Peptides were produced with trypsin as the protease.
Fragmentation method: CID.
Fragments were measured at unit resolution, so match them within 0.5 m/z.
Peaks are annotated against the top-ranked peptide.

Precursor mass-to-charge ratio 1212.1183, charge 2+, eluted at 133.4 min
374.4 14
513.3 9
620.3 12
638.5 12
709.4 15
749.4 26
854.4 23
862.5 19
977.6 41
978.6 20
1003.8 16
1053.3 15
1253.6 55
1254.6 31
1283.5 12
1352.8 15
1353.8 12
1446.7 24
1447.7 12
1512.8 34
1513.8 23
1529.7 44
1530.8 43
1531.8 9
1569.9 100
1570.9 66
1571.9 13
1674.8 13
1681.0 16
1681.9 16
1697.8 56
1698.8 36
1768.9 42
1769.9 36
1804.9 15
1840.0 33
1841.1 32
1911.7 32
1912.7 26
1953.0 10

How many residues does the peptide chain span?
Number of residues: 23.

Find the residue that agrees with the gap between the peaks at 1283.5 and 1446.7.
Delta = 163.2; match: tyrosine (Y) (residue mass 163.1).

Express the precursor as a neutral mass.
Neutral mass: 2422.222 Da; formula: (m/z − 1.00728) × 2.

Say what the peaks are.
374.4  y4
620.3  y6 +FV
749.4  y7 +E
862.5  y8 +I
977.6  y9 +D
1253.6  y11 +LY
1352.8  y12 +V
1512.8  y13 +C[Carbamidomethyl]
1569.9  y14 +G
1697.8  y15 +Q
1768.9  y16 +A
1840.0  y17 +A
513.3  b5
854.4  b9
1283.5  b13
1446.7  b14 +Y
1674.8  b16 +DI
709.4  b8-NH3
978.6  y9 13C
1254.6  y11 13C
1353.8  y12 13C
1447.7  b14 13C
1513.8  y13 13C
1570.9  y14 13C
1698.8  y15 13C
1769.9  y16 13C
1841.1  y17 13C

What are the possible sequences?
IANDVAAAQGC[Carbamidomethyl]VLYDIEFVGLGK (0.99)

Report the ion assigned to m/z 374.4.
mz=374.4; ion=y4; description=the last 4 residues (GLGK), charge 1+

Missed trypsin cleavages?
Missed cleavages: none.

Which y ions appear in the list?
y4, y6, y7, y8, y9, y11, y12, y13, y14, y15, y16 and y17.